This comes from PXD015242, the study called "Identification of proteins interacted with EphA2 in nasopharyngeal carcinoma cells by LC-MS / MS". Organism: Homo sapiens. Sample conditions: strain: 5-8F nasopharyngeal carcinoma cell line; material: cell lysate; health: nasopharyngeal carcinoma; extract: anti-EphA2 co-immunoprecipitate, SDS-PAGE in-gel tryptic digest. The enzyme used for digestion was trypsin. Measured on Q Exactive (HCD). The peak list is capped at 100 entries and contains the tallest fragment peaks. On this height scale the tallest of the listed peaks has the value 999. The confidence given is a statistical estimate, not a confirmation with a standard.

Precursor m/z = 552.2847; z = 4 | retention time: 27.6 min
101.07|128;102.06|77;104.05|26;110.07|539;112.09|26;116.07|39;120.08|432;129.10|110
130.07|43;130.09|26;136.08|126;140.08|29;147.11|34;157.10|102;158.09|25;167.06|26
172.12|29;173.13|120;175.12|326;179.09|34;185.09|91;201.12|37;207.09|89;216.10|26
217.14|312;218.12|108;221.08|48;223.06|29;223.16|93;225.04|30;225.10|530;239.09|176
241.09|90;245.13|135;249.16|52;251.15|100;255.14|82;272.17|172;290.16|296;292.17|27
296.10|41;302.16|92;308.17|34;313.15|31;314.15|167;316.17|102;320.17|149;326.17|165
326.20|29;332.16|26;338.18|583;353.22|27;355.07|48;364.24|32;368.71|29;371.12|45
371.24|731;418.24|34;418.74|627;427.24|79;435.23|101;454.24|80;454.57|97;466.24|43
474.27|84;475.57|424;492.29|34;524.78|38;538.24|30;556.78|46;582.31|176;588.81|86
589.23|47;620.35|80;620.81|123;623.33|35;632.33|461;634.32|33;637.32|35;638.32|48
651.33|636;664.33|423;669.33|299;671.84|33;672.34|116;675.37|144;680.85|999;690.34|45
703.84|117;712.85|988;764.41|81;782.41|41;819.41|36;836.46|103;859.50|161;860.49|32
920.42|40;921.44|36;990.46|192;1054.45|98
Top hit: HSLPFSLPSQM[+15.9949]EPRPDVPR (99%)
Mods: oxidation on M11 | Precursor error: +4.4 ppm | Matched intensity: 74% | Backbone bonds with an ion: 14 of 18 | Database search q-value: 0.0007 | Observed mass: 2205.110 Da
Identified fragments:
y(1) +R 175.12
y(2) +P 272.17
y(3) +V 371.24
y(5)²⁺ +PD 292.17
y(7) +PR 836.46
y(7)²⁺ 418.74
y(9)²⁺ +M[+15.9949]E 556.78
y(10)²⁺ +Q 620.81
y(11)²⁺ +S 664.33
y(12)²⁺ +P 712.85
y(12)³⁺ 475.57
b(2) +HS 225.10
b(3) +L 338.18
b(4) +P 435.23
b(4)²⁺ 218.12
b(5) +F 582.31
b(6) +S 669.33
b(7) +L 782.41
y(1)-NH3 158.09
y(2)-NH3 255.14
y(9)-CH4SO²⁺ 524.78
y(10)-CH4SO²⁺ 588.81
y(11)-CH4SO²⁺ 632.33
y(12)-CH4SO²⁺ 680.85
y(12)-H2O²⁺ 703.84
b(2)-H2O 207.09
b(3)-H2O 320.17
b(6)-H2O 651.33
b(6)-H2O²⁺ 326.17
b(7)-H2O 764.41
internal-PS-CO 157.10
internal-SL-CO 173.13
internal-PS 185.09
internal-SL 201.12
internal-SQ 216.10
internal-PF 245.13
internal-PSQ 313.15
internal-PFS-H2O 314.15
internal-PFS 332.16
internal-PRPD 466.24
internal-PSQM[+15.9949]E 589.23
immonium Q 101.07
immonium E 102.06
immonium M 104.05
immonium H 110.07
immonium R-NH3 112.09
immonium F 120.08